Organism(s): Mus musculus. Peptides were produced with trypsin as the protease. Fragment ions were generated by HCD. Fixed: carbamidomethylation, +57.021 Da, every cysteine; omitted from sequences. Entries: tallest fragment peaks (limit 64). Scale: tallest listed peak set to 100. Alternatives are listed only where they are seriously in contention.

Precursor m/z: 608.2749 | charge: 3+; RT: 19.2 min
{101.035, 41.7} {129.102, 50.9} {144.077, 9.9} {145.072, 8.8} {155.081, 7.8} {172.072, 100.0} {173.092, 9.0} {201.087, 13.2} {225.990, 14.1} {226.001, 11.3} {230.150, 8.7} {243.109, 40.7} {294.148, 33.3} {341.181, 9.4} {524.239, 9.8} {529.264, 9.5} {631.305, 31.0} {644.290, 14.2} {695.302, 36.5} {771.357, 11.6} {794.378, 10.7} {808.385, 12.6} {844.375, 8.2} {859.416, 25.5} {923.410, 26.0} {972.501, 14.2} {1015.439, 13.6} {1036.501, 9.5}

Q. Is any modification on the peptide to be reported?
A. Yes. Modification(s): carbamylation on the N-terminus and oxidation on M16.

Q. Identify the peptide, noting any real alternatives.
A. [+43.0058]-GAAEDGDKLDIGNTEM[+15.9949]K
P(correct): 0.90
Not ruled out: none close

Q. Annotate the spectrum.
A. 172.072 b2 | 129.102 y1-18 | 101.035 b1 | 243.109 b3 | 695.302 y6 | 294.148 y2 | 631.305 y11-18^2+ | 923.410 y8 | 859.416 y8-64 | 972.501 y9-64 | 1015.439 b10 | 201.087 int(AE) | 808.385 y7 | 144.077 a2 | 524.239 y4 | 1036.501 y9 | 173.092 int(AE-28) | 230.150 y2-64

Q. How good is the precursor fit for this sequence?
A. Computed m/z 608.2756, giving -1.2 ppm error.

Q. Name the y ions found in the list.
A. y2, y4, y6, y7, y8 and y9.

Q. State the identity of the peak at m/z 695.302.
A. m/z 695.302 corresponds to y6, i.e. the last 6 residues (GNTEMK), charge 1+.